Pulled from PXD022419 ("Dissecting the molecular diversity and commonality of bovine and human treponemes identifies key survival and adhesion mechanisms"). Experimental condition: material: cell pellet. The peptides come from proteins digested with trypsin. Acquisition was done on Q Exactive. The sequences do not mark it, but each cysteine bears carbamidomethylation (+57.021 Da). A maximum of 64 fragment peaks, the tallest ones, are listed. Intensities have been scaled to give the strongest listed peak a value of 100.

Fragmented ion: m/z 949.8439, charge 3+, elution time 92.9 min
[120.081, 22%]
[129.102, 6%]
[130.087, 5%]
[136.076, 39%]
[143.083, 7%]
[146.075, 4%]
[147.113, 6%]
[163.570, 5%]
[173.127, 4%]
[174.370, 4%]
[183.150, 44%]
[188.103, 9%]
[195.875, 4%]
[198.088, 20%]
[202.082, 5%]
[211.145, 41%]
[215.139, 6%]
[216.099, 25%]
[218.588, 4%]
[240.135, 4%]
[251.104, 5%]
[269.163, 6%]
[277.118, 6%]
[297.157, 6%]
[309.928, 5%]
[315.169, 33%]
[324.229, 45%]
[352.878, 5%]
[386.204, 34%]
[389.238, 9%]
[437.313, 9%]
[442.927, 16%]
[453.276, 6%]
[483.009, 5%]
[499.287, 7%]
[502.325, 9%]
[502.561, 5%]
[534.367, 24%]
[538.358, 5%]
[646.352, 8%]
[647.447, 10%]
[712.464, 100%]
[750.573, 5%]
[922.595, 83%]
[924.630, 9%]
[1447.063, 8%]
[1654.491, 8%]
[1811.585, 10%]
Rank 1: NTVAIFETLADYASNDTVPIPLLIEK
Probability: 0.90
Other candidates: nothing close
Modified residues: none
Monoisotopic mass: 2846.4953 Da
Bonds covered: 10 of 25
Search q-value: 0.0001
Protein match: Flagellar biosynthesis protein FlhA (flhA, A0A0B7H2X5)
Assignments: y6 (712.464), y8 (922.595), int. IPL (324.229), int. PI-CO (183.150), int. PI (211.145), immonium Y (136.076), b4 (386.204), b3 (315.169), b2 (216.099), int. PIPLL (534.367), immonium F (120.081), b2-H2O (198.088), int. PIPLLI (647.447), int. IPLL (437.313), y3 (389.238), y4 (502.325), a2 (188.103), b6 (646.352), b5 (499.287), y1-H2O (129.102), int. TL (215.139), b3-H2O (297.157), y1 (147.113), int. FE (277.118), y1-NH3 (130.087), int. SN (202.082)